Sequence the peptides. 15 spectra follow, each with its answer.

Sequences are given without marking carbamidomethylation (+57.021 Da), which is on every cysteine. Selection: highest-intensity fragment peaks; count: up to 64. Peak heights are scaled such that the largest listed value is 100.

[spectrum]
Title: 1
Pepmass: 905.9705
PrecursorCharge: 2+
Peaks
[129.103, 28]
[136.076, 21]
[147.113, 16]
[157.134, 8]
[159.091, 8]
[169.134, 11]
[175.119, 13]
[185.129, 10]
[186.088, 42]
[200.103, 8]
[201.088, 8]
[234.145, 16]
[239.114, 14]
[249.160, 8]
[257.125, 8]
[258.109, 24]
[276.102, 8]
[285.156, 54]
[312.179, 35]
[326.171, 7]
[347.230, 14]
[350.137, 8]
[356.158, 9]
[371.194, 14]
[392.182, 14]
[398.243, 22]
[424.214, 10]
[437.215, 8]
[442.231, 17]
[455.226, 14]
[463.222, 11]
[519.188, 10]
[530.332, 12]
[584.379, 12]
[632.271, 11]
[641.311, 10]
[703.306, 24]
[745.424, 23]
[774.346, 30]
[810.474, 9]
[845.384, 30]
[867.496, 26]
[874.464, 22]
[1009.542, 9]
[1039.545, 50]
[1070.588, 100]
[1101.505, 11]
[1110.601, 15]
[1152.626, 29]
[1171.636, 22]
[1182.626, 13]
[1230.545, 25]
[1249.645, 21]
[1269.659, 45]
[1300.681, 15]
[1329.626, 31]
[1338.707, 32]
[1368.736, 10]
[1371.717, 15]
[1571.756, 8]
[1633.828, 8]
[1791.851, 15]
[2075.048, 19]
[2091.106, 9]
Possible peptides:
#1 GSAGTVWLGDGPEGPVAIK (confidence 0.90)
Mods: none; Precursor error: +0.2 ppm; Neutral mass: 1809.926 Da
Interpreted peaks:
y1	147.11
y6	584.38
y8	810.47
y9	867.50
y11	1039.55
y12	1152.63
y13	1338.71
y1-H2O	129.10
b5-H2O	356.16
b6-H2O	455.23
b7-H2O	641.31
immonium W	159.09

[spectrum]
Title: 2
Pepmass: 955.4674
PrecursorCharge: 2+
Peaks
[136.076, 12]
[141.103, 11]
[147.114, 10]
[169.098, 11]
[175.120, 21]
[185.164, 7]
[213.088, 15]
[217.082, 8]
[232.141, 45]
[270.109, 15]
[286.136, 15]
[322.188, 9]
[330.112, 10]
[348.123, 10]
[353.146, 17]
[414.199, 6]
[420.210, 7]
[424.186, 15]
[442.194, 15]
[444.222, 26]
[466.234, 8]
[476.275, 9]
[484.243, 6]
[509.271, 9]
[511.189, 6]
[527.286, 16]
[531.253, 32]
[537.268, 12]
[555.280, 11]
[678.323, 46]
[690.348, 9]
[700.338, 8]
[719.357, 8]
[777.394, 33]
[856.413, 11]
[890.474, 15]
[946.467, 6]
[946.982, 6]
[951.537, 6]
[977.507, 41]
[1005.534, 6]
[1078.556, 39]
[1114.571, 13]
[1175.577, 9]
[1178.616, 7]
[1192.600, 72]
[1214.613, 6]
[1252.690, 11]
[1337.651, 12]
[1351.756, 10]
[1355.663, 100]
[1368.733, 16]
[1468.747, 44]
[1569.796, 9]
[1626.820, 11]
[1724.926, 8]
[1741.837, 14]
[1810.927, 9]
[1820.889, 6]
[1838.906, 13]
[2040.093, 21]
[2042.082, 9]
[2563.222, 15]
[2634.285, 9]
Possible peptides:
#1 APDGTLYNTSLVFSPDGR (confidence 0.99)
Mods: none; Precursor error: -0.8 ppm; Neutral mass: 1908.920 Da
Interpreted peaks:
y1	175.12
y2	232.14
y4	444.22
y5	531.25
y6	678.32
y7	777.39
y8	890.47
y9	977.51
y10	1078.56
y11	1192.60
y12	1355.66
y13	1468.75
y14	1569.80
y15	1626.82
y16	1741.84
y17	1838.91
b2	169.10
b5	442.19
b6	555.28
y11-NH3	1175.58
y12-H2O	1337.65
y17-H2O	1820.89
b5-H2O	424.19
b6-H2O	537.27
b7-H2O	700.34
b12-H2O	1214.61
a2	141.10
a5	414.20
a6	527.29
precursor-H2O^2+	946.47
int PD	213.09
int PDG	270.11
int PDGTL	484.24
immonium Y	136.08

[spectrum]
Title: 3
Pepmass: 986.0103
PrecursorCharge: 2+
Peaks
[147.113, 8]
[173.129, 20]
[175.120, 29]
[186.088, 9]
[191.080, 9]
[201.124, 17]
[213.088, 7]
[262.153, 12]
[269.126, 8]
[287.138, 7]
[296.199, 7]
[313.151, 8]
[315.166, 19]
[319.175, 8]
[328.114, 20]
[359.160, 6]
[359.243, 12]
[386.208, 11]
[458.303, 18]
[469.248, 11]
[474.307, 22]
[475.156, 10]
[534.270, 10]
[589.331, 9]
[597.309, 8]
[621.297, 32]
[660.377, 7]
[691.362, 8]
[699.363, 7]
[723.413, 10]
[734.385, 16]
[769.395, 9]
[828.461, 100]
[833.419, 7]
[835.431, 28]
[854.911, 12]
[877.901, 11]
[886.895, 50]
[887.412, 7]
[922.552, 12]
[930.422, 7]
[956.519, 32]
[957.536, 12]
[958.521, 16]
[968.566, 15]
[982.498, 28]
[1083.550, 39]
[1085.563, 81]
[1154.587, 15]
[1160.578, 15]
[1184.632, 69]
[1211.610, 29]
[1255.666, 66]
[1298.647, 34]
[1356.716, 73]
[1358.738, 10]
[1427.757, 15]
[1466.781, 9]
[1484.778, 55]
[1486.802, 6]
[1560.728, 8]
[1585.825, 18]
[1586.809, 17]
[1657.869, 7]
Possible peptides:
#1 TVNATGATAVEQPAADLVSR (confidence 0.99)
Mods: none; Precursor error: -0.4 ppm; Neutral mass: 1970.006 Da
Interpreted peaks:
y1	175.12
y2	262.15
y4	474.31
y5	589.33
y6	660.38
y8	828.46
y9	956.52
y10	1085.56
y11	1184.63
y12	1255.67
y13	1356.72
y14	1427.76
y15	1484.78
y16	1585.83
b2	201.12
b3	315.17
b4	386.21
y15-NH3^2+	734.39
b9-H2O	769.40
a2	173.13
int NA	186.09
int NAT-H2O	269.13
int NAT	287.14

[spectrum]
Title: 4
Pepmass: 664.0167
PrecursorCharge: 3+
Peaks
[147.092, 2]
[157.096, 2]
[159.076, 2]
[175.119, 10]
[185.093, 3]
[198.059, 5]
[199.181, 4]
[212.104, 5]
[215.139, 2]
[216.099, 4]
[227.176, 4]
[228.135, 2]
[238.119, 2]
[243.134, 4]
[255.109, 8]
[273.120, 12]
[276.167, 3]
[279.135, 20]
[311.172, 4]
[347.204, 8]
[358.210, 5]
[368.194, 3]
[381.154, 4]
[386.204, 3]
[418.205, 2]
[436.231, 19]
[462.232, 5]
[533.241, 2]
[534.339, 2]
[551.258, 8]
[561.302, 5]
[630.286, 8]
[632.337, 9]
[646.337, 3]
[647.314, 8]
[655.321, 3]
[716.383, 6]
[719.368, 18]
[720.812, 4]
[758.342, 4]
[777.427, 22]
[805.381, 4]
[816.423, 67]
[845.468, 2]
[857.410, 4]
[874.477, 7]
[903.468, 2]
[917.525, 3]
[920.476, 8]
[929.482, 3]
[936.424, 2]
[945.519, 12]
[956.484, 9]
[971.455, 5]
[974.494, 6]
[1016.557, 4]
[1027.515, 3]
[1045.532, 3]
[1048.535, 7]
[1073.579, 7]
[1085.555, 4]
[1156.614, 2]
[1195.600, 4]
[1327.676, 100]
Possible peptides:
#1 LLVAHGADPAAGTPSAVDTAR (confidence 0.99)
Mods: none; Precursor error: +0.2 ppm; Neutral mass: 1989.028 Da
Interpreted peaks:
y1	175.12
y3	347.20
y4	462.23
y5	561.30
y6	632.34
y7	719.37
y8	816.42
y10	974.49
y11	1045.53
b2	227.18
b5	534.34
b8	777.43
b9	874.48
b10	945.52
b11	1016.56
b12	1073.58
y10-H2O	956.48
y11-H2O	1027.52
y13-H2O	1195.60
b13-H2O	1156.61
a2	199.18
a10	917.53
int PS-CO	157.10
int GT	159.08
int PS	185.09
int HGAD	381.15

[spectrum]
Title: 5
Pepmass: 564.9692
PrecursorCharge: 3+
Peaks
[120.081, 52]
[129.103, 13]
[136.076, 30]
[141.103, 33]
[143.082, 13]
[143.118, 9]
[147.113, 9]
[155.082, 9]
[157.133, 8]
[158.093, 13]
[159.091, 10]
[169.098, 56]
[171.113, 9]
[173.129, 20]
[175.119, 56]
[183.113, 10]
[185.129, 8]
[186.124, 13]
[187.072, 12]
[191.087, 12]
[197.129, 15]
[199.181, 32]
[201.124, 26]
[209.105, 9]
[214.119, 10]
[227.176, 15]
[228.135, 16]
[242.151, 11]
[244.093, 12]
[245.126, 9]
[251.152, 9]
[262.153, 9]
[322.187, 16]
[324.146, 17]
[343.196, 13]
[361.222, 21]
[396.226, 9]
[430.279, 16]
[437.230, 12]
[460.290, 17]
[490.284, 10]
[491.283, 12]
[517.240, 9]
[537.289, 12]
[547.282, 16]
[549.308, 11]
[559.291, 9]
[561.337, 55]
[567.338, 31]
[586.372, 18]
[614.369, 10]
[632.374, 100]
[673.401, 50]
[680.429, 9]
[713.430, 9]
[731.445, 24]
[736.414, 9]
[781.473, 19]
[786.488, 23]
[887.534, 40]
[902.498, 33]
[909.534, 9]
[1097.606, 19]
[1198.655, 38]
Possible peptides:
#1 LSFTGAAADQVATVVSR (confidence 0.99)
Mods: none; Precursor error: +0.9 ppm; Neutral mass: 1691.886 Da
Interpreted peaks:
y1	175.12
y2	262.15
y3	361.22
y4	460.29
y5	561.34
y6	632.37
y7	731.45
b2	201.12
y1-NH3	158.09
y2-NH3	245.13
y6-H2O	614.37
y7-H2O	713.43
b2-H2O	183.11
a2	173.13
precursor-NH3^3+	559.29
int AAA	214.12
immonium F	120.08

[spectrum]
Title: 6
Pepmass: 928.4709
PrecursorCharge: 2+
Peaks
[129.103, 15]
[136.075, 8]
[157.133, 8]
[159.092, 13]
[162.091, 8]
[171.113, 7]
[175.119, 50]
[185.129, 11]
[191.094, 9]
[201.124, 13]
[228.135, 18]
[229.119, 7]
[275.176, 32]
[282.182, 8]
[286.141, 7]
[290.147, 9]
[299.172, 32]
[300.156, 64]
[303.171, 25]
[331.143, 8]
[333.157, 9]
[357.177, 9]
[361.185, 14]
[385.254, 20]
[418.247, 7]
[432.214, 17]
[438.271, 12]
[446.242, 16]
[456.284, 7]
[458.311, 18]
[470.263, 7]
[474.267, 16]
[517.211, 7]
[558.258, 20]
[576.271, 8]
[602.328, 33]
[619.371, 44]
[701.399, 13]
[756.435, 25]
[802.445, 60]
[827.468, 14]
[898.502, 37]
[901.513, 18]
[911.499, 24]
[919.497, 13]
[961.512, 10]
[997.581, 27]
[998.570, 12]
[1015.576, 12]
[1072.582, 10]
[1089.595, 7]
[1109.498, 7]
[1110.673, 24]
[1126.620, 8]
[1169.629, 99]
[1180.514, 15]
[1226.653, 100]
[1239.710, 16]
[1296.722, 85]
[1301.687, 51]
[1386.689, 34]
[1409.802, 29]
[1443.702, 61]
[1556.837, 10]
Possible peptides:
#1 IADLGCGPGNVTVQLADR (confidence 0.99)
Mods: only the fixed ones; Precursor error: +0.8 ppm; Neutral mass: 1854.927 Da
Interpreted peaks:
y1	175.12
y2	290.15
y3	361.19
y4	474.27
y5	602.33
y6	701.40
y7	802.45
y8	901.51
y10	1072.58
y11	1169.63
y12	1226.65
y13	1386.69
y14	1443.70
b2	185.13
b3	300.16
b5	470.26
a2	157.13
int LG	171.11
int VT	201.12
int VQ	228.14
int DL	229.12
int DLG	286.14
int LGC	331.14
int ADLG	357.18

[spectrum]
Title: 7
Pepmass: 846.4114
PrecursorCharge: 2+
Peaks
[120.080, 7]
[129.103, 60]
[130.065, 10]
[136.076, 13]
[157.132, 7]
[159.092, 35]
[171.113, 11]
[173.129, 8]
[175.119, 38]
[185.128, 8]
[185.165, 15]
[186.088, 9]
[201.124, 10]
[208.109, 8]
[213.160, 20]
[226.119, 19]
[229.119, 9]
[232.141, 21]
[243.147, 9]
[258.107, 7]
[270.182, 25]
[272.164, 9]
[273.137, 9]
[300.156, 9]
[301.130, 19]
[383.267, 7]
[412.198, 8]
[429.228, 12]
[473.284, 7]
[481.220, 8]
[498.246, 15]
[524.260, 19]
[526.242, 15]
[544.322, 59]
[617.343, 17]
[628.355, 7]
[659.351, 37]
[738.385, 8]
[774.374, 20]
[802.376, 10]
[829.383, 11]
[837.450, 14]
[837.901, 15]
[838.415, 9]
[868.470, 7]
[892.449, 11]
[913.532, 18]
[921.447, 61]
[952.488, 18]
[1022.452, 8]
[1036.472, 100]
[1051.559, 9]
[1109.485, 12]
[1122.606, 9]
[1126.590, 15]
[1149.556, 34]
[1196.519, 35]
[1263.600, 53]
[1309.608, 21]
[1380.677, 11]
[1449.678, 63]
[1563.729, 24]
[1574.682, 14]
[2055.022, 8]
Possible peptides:
#1 KNWNIDFDDAGAIGR (confidence 0.99)
Mods: none; Precursor error: +1.1 ppm; Neutral mass: 1690.808 Da
Interpreted peaks:
y1	175.12
y2	232.14
y5	473.28
y6	544.32
y7	659.35
y8	774.37
y9	921.45
y10	1036.47
y11	1149.56
y12	1263.60
y13	1449.68
y14	1563.73
b2	243.15
b3	429.23
b2-NH3	226.12
b3-NH3	412.20
b4-NH3	526.24
precursor-NH3^2+	837.90
int AI-CO	157.13
int IG	171.11
int AI	185.13
int ID-CO	201.12
int ID	229.12
int NW-CO	273.14
int NW	301.13
immonium F	120.08
immonium W	159.09

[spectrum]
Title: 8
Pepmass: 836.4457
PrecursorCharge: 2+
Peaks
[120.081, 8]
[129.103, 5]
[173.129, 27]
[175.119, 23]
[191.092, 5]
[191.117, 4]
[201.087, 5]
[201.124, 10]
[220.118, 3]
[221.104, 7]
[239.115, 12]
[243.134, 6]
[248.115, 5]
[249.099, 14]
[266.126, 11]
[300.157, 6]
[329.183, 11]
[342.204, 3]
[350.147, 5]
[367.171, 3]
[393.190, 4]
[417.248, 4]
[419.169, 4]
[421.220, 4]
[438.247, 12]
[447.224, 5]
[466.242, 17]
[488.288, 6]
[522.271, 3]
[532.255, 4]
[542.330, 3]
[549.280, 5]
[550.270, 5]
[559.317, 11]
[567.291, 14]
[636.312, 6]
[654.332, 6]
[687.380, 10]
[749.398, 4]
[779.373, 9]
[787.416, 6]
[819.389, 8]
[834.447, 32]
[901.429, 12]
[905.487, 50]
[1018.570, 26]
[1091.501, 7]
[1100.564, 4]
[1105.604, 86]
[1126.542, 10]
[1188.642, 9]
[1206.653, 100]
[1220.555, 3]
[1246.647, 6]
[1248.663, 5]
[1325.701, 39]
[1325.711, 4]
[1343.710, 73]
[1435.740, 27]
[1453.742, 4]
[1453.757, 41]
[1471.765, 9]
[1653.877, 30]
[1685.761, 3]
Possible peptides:
#1 TVQHTSLAFQAALER (confidence 0.99)
Mods: none; Precursor error: +1.7 ppm; Neutral mass: 1670.877 Da
Interpreted peaks:
y1	175.12
y3	417.25
y4	488.29
y5	559.32
y6	687.38
y7	834.45
y8	905.49
y9	1018.57
y10	1105.60
y11	1206.65
y12	1343.71
y13	1471.77
b2	201.12
b3	329.18
b4	466.24
b5	567.29
b14^2+	749.40
y11-H2O	1188.64
y12-H2O	1325.70
y13-H2O	1453.76
b5-H2O	549.28
b5-NH3	550.27
b6-H2O	636.31
a2	173.13
a4	438.25
int HT-H2O	221.10
int HT	239.12
int LE	243.13
int QH	266.13
int QHT	367.17
immonium F	120.08

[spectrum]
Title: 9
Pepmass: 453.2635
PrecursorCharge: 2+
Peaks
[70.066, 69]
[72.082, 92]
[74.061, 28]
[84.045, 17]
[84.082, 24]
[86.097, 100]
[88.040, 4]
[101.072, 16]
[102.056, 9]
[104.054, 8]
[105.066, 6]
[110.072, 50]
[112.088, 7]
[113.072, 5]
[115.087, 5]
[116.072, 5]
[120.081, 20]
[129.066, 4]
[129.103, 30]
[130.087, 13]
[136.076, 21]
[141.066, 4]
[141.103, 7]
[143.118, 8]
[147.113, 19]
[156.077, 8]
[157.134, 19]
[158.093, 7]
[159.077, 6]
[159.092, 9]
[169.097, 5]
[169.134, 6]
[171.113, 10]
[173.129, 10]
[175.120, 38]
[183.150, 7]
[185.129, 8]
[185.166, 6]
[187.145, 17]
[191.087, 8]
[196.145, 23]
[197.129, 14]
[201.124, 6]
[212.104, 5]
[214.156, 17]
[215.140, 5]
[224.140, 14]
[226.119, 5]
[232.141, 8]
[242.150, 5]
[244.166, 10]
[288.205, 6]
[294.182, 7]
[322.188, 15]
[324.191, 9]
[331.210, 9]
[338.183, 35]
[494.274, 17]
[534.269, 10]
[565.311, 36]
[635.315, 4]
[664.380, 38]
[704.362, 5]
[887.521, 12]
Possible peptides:
#1 QLVAYVGR (confidence 0.99)
Mods: none; Precursor error: -0.7 ppm; Neutral mass: 904.512 Da
Interpreted peaks:
y1	175.12
y2	232.14
y3	331.21
y4	494.27
y5	565.31
y6	664.38
b2	242.15
y1-NH3	158.09
b2-H2O	224.14
b3-NH3	324.19
a1	101.07
a2	214.16
int VA-CO	143.12
int VA	171.11
immonium V	72.08
immonium Q-NH3	84.05
immonium L/I	86.10
immonium R-NH3	112.09
immonium Y	136.08

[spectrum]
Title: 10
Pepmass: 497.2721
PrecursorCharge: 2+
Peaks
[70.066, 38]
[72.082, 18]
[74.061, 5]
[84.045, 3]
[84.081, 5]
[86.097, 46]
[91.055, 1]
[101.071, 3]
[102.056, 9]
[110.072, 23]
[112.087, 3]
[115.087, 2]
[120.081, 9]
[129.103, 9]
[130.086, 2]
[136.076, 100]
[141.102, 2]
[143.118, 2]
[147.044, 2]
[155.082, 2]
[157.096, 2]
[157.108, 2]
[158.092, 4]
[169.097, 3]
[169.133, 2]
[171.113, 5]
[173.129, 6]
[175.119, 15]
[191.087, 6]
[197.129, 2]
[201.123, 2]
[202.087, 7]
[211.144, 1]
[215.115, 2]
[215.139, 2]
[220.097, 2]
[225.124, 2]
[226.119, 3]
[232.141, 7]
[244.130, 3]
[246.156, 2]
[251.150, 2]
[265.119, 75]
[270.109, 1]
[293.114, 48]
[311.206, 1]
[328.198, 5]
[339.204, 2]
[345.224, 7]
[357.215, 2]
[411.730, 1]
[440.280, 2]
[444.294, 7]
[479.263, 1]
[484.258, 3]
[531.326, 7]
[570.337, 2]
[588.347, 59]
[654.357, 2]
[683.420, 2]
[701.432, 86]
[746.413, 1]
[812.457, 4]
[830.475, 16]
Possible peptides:
#1 YELGSVLGR (confidence 0.99)
Mods: none; Precursor error: +0.6 ppm; Neutral mass: 992.530 Da
Interpreted peaks:
y1	175.12
y2	232.14
y3	345.22
y4	444.29
y5	531.33
y6	588.35
y7	701.43
y8	830.48
b2	293.11
y1-H2O	157.11
y1-NH3	158.09
y2-NH3	215.12
y3-NH3	328.20
y6-H2O	570.34
y7-H2O	683.42
y8-H2O	812.46
a2	265.12
int LG-CO	143.12
int LG	171.11
int GSV-H2O	226.12
int GSV	244.13
int LGSV	357.22
immonium V	72.08
immonium E-H2O	84.05
immonium L/I	86.10
immonium E	102.06
immonium R-NH3	112.09
immonium Y	136.08

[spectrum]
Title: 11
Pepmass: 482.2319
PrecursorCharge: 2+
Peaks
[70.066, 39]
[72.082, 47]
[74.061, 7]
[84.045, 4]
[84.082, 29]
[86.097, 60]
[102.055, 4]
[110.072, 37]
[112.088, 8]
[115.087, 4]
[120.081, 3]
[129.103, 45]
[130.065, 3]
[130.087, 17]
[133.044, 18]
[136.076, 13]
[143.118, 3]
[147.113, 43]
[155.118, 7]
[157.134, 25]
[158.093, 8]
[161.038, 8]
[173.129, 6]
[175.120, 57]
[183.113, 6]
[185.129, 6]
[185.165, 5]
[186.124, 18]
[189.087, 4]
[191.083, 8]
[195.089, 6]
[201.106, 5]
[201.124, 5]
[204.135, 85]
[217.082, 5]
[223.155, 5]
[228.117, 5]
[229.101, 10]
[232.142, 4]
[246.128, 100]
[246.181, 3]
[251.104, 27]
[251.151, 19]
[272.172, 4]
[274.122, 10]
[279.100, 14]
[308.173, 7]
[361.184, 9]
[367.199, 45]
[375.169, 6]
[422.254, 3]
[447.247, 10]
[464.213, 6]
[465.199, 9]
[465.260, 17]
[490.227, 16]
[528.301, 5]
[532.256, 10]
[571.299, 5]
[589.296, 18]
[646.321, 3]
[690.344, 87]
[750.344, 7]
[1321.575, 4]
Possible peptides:
#1 CITVEADR (confidence 0.99)
Mods: only the fixed ones; Precursor error: +0.1 ppm; Neutral mass: 962.449 Da
Interpreted peaks:
y1	175.12
y3	361.18
y4	490.23
y5	589.30
y6	690.34
b2	274.12
b3	375.17
y1-NH3	158.09
a1	133.04
a2	246.13
immonium V	72.08
immonium T	74.06
immonium E-H2O	84.05
immonium L/I	86.10
immonium E	102.06
immonium R-NH3	112.09

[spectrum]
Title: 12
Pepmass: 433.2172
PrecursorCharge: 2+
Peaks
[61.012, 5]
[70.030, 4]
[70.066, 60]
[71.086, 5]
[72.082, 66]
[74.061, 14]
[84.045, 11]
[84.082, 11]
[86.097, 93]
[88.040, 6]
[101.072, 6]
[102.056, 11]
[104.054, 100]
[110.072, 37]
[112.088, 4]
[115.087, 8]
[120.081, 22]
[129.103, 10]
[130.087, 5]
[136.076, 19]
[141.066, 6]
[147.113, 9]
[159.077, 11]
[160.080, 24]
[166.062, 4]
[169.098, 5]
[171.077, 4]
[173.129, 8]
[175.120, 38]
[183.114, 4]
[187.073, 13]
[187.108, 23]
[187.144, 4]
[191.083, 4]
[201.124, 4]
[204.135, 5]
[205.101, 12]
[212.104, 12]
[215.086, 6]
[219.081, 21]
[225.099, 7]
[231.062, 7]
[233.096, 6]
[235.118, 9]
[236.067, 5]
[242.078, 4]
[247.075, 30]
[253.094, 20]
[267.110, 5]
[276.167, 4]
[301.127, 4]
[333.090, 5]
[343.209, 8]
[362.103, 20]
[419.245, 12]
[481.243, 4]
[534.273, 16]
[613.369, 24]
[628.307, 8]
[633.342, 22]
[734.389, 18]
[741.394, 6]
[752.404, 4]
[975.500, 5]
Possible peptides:
#1 MTVDMLR (confidence 0.98)
Mods: none; Precursor error: +0.1 ppm; Neutral mass: 864.420 Da
Interpreted peaks:
y1	175.12
y3	419.25
y4	534.27
y5	633.34
y6	734.39
b2	233.10
b2-H2O	215.09
a2	205.10
int TV-CO	173.13
int TV-H2O	183.11
int TV	201.12
int DM-CO	219.08
int DM	247.08
immonium V	72.08
immonium T	74.06
immonium L/I	86.10
immonium D	88.04
immonium M	104.05
immonium R-NH3	112.09

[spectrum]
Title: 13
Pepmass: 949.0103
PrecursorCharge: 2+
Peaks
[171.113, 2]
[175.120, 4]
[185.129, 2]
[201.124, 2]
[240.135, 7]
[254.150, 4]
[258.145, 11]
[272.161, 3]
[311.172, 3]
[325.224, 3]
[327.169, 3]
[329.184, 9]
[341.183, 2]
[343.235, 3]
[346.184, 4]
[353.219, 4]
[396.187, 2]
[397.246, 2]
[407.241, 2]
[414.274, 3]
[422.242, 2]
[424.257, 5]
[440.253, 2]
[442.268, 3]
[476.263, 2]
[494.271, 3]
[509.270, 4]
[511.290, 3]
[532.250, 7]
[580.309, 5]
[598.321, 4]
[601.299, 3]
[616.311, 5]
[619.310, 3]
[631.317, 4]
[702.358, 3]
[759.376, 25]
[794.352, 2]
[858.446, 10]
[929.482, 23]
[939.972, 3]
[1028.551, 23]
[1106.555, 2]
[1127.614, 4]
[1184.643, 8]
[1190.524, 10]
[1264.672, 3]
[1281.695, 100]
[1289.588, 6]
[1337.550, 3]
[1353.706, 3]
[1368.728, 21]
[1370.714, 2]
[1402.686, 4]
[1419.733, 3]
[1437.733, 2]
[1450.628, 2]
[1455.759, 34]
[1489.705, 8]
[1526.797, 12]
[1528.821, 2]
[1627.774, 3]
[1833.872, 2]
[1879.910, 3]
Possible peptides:
#1 LGSLASSPGVVAVGAVGENGR (confidence 0.99)
Mods: none; Precursor error: -0.2 ppm; Neutral mass: 1896.006 Da
Interpreted peaks:
y1	175.12
y3	346.18
y5	532.25
y6	631.32
y7	702.36
y8	759.38
y9	858.45
y10	929.48
y11	1028.55
y12	1127.61
y13	1184.64
y14	1281.70
y15	1368.73
y16	1455.76
y17	1526.80
b2	171.11
b3	258.15
b5	442.27
y14-NH3	1264.67
b3-H2O	240.14
b4-H2O	353.22
b5-H2O	424.26
b6-H2O	511.29
b7-H2O	598.32
a5	414.27
int LA	185.13
int SL	201.12
int PGV	254.15
int SLA	272.16
int GSLA	329.18
int SPGV	341.18

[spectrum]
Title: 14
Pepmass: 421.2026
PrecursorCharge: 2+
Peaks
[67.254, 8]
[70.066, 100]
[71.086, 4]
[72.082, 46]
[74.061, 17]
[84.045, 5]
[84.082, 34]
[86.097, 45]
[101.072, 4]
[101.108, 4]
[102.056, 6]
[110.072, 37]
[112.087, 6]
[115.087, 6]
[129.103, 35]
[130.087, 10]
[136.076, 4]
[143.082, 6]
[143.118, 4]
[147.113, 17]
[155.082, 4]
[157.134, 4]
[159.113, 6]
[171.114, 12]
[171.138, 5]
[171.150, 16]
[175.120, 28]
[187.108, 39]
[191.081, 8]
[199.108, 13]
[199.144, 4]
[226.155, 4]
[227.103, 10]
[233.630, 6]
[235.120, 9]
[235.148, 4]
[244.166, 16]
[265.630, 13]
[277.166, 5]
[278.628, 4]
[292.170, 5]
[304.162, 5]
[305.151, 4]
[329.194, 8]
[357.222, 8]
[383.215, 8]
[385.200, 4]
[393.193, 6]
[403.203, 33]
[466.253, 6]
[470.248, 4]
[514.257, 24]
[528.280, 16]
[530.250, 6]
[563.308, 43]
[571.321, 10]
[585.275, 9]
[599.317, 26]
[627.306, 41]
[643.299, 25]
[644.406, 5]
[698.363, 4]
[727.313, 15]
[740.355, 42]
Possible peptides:
#1 TPEMAHR (confidence 0.95)
Mods: none; Precursor error: -0.7 ppm; Neutral mass: 840.391 Da
Interpreted peaks:
y1	175.12
y3	383.22
y4	514.26
y5	643.30
y6	740.36
b2	199.11
a1	74.06
a2	171.11
immonium P	70.07
immonium E-H2O	84.05
immonium E	102.06
immonium H	110.07
immonium R-NH3	112.09

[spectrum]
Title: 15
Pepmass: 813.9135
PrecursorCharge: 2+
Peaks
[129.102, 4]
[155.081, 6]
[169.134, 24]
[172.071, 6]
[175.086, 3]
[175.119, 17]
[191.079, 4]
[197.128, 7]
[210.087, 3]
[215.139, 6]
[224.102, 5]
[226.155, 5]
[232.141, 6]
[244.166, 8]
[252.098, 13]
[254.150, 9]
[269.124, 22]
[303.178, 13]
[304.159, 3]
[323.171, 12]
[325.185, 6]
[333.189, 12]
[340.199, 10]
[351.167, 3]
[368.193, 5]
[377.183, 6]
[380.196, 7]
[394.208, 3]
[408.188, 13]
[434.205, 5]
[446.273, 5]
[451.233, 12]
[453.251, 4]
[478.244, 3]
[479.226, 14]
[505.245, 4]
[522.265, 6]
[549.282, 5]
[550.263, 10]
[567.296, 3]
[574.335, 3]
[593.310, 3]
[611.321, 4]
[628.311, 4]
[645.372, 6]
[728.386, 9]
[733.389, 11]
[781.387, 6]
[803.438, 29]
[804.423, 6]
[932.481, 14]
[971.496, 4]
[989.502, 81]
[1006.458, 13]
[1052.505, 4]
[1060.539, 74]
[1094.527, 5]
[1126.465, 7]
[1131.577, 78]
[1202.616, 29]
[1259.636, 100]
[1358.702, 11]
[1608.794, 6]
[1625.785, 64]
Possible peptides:
#1 NGPVGAAAGEGTAQITGR (confidence 0.99)
Mods: none; Precursor error: +0.2 ppm; Neutral mass: 1625.812 Da
Interpreted peaks:
y1	175.12
y2	232.14
y3	333.19
y4	446.27
y5	574.34
y6	645.37
y8	803.44
y9	932.48
y10	989.50
y11	1060.54
y12	1131.58
y13	1202.62
y14	1259.64
y15	1358.70
y16^2+	728.39
b2	172.07
b3	269.12
b4	368.19
y10-H2O	971.50
y11-NH3^2+	522.27
b3-NH3	252.10
b4-NH3	351.17
b5-NH3	408.19
b6-H2O	478.24
b6-NH3	479.23
b7-H2O	549.28
b7-NH3	550.26
a4	340.20
int GP	155.08
int PV-CO	169.13
int PV	197.13
int IT	215.14
int GPV	254.15
int PVGA	325.19

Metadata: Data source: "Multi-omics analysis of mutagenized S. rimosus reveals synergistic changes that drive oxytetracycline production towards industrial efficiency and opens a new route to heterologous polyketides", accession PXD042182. Organism: Streptomyces rimosus subsp. rimosus. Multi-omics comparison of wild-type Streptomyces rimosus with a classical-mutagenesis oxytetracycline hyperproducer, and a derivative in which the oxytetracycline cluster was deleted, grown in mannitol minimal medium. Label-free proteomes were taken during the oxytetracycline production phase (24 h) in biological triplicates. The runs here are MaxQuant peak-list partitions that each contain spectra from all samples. Protease for the digest: trypsin. Spectrometer: Q Exactive HF. Processing: isotope clusters collapsed and converted to charge 1; other peaks left as measured.